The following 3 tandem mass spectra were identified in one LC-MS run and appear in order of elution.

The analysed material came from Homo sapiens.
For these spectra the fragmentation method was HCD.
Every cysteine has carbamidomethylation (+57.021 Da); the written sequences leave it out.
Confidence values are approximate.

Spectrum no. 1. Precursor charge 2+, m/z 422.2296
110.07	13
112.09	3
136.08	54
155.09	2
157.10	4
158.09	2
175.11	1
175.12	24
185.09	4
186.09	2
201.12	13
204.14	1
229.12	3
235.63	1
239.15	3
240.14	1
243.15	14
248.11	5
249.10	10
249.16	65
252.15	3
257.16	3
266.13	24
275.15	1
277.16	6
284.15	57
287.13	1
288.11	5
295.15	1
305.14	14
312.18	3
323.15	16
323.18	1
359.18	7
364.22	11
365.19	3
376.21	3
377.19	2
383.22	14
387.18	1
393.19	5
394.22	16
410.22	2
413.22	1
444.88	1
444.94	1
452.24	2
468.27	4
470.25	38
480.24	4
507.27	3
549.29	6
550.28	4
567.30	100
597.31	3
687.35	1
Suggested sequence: YLPSAHR (99%)
Chemical formula: C38H58N12O10
Observed mass: 842.445 Da
Annotated peaks:
110.07	13	imm H
112.09	3	imm R-NH3
136.08	54	imm Y
155.09	2	unassigned
157.10	4	int PS-CO
158.09	2	y1-NH3
175.11	1	unassigned
175.12	24	y1
185.09	4	int PS
186.09	2	unassigned
201.12	13	unassigned
204.14	1	unassigned
229.12	3	unassigned
235.63	1	y4++
239.15	3	unassigned
240.14	1	unassigned
243.15	14	unassigned
248.11	5	unassigned
249.10	10	unassigned
249.16	65	a2
252.15	3	unassigned
257.16	3	unassigned
266.13	24	unassigned
275.15	1	y5-H2O++
277.16	6	b2
284.15	57	y5++
287.13	1	unassigned
288.11	5	unassigned
295.15	1	y2-NH3
305.14	14	unassigned
312.18	3	y2
323.15	16	unassigned
323.18	1	unassigned
359.18	7	unassigned
364.22	11	unassigned
365.19	3	unassigned
376.21	3	unassigned
377.19	2	unassigned
383.22	14	y3
387.18	1	unassigned
393.19	5	int PSAH
394.22	16	unassigned
410.22	2	unassigned
413.22	1	unassigned
444.88	1	unassigned
444.94	1	unassigned
452.24	2	y4-H2O
468.27	4	unassigned
470.25	38	y4
480.24	4	unassigned
507.27	3	unassigned
549.29	6	y5-H2O
550.28	4	y5-NH3
567.30	100	y5
597.31	3	unassigned
687.35	1	unassigned

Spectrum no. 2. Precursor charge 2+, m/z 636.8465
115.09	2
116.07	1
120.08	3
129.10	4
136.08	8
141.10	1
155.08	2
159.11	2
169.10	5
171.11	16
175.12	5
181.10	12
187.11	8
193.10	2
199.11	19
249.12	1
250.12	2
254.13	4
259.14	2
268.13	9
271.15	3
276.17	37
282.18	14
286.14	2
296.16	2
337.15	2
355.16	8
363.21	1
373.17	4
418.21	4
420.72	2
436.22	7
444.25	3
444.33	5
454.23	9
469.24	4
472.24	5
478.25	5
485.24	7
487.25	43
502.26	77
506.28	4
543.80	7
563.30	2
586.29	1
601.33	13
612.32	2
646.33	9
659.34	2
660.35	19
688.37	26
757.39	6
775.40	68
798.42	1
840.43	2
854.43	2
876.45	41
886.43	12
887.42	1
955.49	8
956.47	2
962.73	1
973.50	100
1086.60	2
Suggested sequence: VSLPTSSVPETR (99%)
Chemical formula: C54H93N15O20
Observed mass: 1271.678 Da
Annotated peaks:
115.09	2	unassigned
116.07	1	unassigned
120.08	3	unassigned
129.10	4	unassigned
136.08	8	unassigned
141.10	1	unassigned
155.08	2	unassigned
159.11	2	a2
169.10	5	b2-H2O
171.11	16	int PT-CO
175.12	5	y1
181.10	12	int PT-H2O
187.11	8	b2
193.10	2	unassigned
199.11	19	int PT
249.12	1	unassigned
250.12	2	unassigned
254.13	4	unassigned
259.14	2	y2-NH3
268.13	9	int PTS-H2O
271.15	3	unassigned
276.17	37	y2
282.18	14	b3-H2O
286.14	2	int PTS
296.16	2	unassigned
337.15	2	unassigned
355.16	8	unassigned
363.21	1	unassigned
373.17	4	int PTSS
418.21	4	unassigned
420.72	2	unassigned
436.22	7	unassigned
444.25	3	unassigned
444.33	5	unassigned
454.23	9	unassigned
469.24	4	unassigned
472.24	5	int PTSSV
478.25	5	y9-H2O++
485.24	7	y4-NH3
487.25	43	y9++
502.26	77	y4
506.28	4	unassigned
543.80	7	y10++
563.30	2	unassigned
586.29	1	unassigned
601.33	13	y5
612.32	2	unassigned
646.33	9	unassigned
659.34	2	unassigned
660.35	19	unassigned
688.37	26	y6
757.39	6	y7-H2O
775.40	68	y7
798.42	1	unassigned
840.43	2	unassigned
854.43	2	unassigned
876.45	41	y8
886.43	12	unassigned
887.42	1	unassigned
955.49	8	y9-H2O
956.47	2	y9-NH3
962.73	1	unassigned
973.50	100	y9
1086.60	2	unassigned

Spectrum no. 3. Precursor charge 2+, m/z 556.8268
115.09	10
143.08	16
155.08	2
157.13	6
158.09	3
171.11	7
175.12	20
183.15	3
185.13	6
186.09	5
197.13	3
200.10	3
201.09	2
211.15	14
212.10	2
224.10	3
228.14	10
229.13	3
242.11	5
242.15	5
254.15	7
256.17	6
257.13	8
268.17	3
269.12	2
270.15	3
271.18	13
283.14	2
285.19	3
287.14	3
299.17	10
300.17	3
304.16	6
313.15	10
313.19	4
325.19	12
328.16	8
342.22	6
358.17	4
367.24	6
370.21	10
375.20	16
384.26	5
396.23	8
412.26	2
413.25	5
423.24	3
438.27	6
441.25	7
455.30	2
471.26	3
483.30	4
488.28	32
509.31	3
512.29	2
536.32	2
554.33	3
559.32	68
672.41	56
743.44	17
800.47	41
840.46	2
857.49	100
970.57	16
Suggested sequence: AALGGALALAER (99%)
Chemical formula: C48H85N15O15
Observed mass: 1111.639 Da
Annotated peaks:
115.09	10	a2
143.08	16	b2
155.08	2	unassigned
157.13	6	int AL-CO
158.09	3	y1-NH3
171.11	7	int LG
175.12	20	y1
183.15	3	unassigned
185.13	6	int AL
186.09	5	int GGA
197.13	3	unassigned
200.10	3	unassigned
201.09	2	int AE
211.15	14	unassigned
212.10	2	unassigned
224.10	3	unassigned
228.14	10	int LGG
229.13	3	unassigned
242.11	5	unassigned
242.15	5	int ALG
254.15	7	unassigned
256.17	6	b3
257.13	8	unassigned
268.17	3	unassigned
269.12	2	unassigned
270.15	3	unassigned
271.18	13	unassigned
283.14	2	unassigned
285.19	3	a4
287.14	3	y2-NH3
299.17	10	int ALGG
300.17	3	unassigned
304.16	6	y2
313.15	10	unassigned
313.19	4	b4
325.19	12	unassigned
328.16	8	unassigned
342.22	6	a5
358.17	4	y3-NH3
367.24	6	unassigned
370.21	10	b5
375.20	16	y3
384.26	5	unassigned
396.23	8	unassigned
412.26	2	unassigned
413.25	5	a6
423.24	3	b6-H2O
438.27	6	unassigned
441.25	7	b6
455.30	2	unassigned
471.26	3	y4-NH3
483.30	4	unassigned
488.28	32	y4
509.31	3	unassigned
512.29	2	unassigned
536.32	2	b7-H2O
554.33	3	b7
559.32	68	y5
672.41	56	y6
743.44	17	y7
800.47	41	y8
840.46	2	y9-NH3
857.49	100	y9
970.57	16	y10